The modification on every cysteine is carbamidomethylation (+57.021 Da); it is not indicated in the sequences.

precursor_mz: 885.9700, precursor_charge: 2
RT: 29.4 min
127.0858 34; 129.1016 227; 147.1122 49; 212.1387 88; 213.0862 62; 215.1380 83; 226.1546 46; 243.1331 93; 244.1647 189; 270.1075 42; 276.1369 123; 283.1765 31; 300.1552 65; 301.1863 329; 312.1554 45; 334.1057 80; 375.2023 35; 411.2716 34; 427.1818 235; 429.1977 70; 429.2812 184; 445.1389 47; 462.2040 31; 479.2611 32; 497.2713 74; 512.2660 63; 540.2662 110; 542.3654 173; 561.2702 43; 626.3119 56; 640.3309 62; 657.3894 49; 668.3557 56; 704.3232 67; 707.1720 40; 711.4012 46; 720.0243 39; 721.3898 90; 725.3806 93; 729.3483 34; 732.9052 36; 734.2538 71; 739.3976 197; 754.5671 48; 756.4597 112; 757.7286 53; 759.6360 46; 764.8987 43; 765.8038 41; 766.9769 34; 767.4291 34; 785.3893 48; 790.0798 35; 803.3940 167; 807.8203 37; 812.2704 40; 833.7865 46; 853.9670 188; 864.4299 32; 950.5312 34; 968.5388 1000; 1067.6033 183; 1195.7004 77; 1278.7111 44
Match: IEGEM[Oxidation]KVPDVDIKGPK (prob. 0.99)
Modified residues: oxidation on M5
Elemental formula: C77H131N19O26S
Calculated monoisotopic mass: 1769.9233 Da
Bonds covered: 13 of 15
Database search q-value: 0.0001
Source protein: AHNAK nucleoprotein (Ahnak, E9Q616)
Order taken from the database: I1-E2, P8-D9
Marked peaks:
y1-18: 129.1016
y1: 147.1122
int PD: 213.0862
a2: 215.1380
y2-18: 226.1546
b2: 243.1331
y2: 244.1647
int M[Oxidation]K: 276.1369
y3-18: 283.1765
b3: 300.1552
y3: 301.1863
int VPD: 312.1554
int GEM[Oxidation]: 334.1057
int M[Oxidation]KV: 375.2023
y4-18: 411.2716
int PDVD: 427.1818
b4: 429.1977
y4: 429.2812
int PDVDI: 540.2662
y5: 542.3654
b6-64: 640.3309
y6: 657.3894
int PDVDIK: 668.3557
b6: 704.3232
y14-64^2+: 732.9052
b7-64: 739.3976
y7: 756.4597
y14^2+: 764.8987
b7-18: 785.3893
b7: 803.3940
prec-64^2+: 853.9670
y9-18: 950.5312
y9: 968.5388
y10: 1067.6033
y11: 1195.7004

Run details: Source organism: Mus musculus. The sample: material: keratinocytes; genotype: Cre-inducible TurboID-MAP3K1 transgenic. The digesting enzyme was trypsin. The mass spectrometer used was Orbitrap Eclipse, with HCD as the fragmentation method.